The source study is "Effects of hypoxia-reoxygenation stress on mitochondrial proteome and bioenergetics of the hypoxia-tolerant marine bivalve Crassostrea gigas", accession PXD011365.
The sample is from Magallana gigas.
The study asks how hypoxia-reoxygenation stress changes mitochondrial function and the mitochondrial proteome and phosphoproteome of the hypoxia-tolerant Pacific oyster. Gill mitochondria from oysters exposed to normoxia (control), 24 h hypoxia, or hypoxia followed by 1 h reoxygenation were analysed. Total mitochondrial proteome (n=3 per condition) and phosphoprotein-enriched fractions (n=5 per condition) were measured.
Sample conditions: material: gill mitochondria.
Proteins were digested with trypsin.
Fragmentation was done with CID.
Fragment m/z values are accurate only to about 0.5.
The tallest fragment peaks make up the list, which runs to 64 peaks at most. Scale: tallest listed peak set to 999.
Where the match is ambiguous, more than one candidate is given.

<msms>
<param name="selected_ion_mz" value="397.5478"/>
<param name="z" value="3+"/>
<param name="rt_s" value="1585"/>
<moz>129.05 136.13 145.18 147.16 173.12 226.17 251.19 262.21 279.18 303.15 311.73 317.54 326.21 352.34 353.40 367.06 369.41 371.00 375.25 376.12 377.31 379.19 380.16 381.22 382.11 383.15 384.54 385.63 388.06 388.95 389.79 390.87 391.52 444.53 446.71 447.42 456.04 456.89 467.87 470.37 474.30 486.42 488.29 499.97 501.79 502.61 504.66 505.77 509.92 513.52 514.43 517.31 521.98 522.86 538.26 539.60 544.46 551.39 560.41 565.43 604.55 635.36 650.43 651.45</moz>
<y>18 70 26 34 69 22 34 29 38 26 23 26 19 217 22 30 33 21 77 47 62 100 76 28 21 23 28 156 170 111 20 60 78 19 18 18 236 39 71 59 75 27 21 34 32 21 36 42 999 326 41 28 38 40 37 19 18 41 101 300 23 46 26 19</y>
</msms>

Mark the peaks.
147.16 = y_1+ | 173.12 = b_2+ | 352.34 = y_6++ | 388.06 = y_3+ | 488.29 = b_5+ | 509.92 = y_9++ | 517.31 = y_4+ | 560.41 = y_10++

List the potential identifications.
- ATAEDVSEKLK: almost certain

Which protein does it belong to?
AAA+ ATPase domain-containing protein (A0A8W8J9Y7), residues 3756 to 3766 (not unique: other genes encoding it, 1).